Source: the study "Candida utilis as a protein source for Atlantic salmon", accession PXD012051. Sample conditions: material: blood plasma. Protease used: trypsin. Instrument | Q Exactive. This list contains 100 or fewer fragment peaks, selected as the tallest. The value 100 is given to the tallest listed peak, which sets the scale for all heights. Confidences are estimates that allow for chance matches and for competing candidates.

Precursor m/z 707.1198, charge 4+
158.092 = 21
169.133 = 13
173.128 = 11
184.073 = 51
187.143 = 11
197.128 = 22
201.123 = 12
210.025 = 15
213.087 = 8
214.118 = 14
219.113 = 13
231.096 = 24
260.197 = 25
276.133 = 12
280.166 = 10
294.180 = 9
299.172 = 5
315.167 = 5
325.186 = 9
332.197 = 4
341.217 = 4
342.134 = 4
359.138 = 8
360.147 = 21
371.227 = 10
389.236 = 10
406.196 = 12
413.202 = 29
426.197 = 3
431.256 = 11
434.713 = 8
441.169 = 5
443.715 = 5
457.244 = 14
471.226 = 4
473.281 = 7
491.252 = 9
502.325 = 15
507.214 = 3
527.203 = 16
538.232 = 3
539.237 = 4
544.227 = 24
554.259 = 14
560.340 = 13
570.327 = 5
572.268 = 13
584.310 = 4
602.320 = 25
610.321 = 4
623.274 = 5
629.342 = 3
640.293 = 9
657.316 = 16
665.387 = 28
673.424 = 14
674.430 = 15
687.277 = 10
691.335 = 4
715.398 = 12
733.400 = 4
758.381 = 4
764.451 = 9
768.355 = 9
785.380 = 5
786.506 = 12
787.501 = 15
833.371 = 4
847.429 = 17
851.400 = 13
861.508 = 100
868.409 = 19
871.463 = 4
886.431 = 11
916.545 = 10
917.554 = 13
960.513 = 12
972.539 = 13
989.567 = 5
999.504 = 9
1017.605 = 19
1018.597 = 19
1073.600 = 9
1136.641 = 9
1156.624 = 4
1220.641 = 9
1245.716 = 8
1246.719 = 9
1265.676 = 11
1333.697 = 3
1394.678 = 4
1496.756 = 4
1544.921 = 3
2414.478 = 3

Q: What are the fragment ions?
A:
y2	260.197
y3	389.236
y4	502.325
y5	665.387
y6	764.451
y7	861.508
y7^2+	431.256
y8	989.567
y9	1136.641
y10	1265.676
b2	201.123
b5	544.227
b6	657.316
b7	785.380
b8	886.431
b9	999.504
y3-18	371.227
y8-17	972.539
b5-17	527.203
b6-17	640.293
b7-17	768.355
b8-18	868.409
a2	173.128
internal QPV	325.186
internal IFA	332.197
internal YLE	406.196
internal PVYLE	602.320
internal PVYLEL	715.398

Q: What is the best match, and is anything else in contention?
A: LSDNNIQTIFAITEEFQPVYLELK (prob. 99%)